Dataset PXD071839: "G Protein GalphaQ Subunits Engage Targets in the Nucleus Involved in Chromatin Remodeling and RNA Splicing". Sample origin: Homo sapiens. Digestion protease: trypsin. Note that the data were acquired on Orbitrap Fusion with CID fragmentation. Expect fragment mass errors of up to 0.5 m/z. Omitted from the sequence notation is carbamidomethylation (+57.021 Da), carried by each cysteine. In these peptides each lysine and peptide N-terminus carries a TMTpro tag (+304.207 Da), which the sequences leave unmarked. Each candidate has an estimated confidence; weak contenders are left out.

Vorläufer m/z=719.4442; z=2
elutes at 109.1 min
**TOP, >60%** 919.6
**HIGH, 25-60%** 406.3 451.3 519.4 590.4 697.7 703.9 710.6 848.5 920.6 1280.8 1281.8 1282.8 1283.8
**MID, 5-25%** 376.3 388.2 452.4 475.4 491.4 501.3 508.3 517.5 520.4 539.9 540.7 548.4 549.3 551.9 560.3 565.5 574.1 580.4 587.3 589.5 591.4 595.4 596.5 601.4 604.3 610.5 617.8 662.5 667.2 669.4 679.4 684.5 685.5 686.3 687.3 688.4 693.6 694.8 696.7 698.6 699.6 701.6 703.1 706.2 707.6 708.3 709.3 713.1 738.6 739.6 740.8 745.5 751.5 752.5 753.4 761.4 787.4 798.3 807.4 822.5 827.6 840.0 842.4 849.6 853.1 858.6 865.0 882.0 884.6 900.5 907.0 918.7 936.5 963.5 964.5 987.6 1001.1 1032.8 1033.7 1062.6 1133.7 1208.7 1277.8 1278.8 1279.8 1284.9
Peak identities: 406.3 -> b1 | 451.3 -> y1 | 452.4 -> y1 M+1 | 491.4 -> a2 | 501.3 -> b2-H2O | 519.4 -> b2 | 520.4 -> b2 M+1 | 580.4 -> y2 | 693.6 -> y3 | 694.8 -> y3 M+1 | 710.6 -> precursor-H2O++ | 745.5 -> b4 | 822.5 -> y4 | 858.6 -> b5 | 919.6 -> y5 | 920.6 -> y5 M+1 | 987.6 -> b6
Top hit: TIPELEK
Certainty: 98%
Competing matches: -
Calculated mass: 1436.8736 Da; Mass error: +0.2 ppm; Protein match: Centrosomal protein of 290 kDa (CEP290, O15078); Observed mass: 1436.874 Da; Order not fixed by the main ion series: none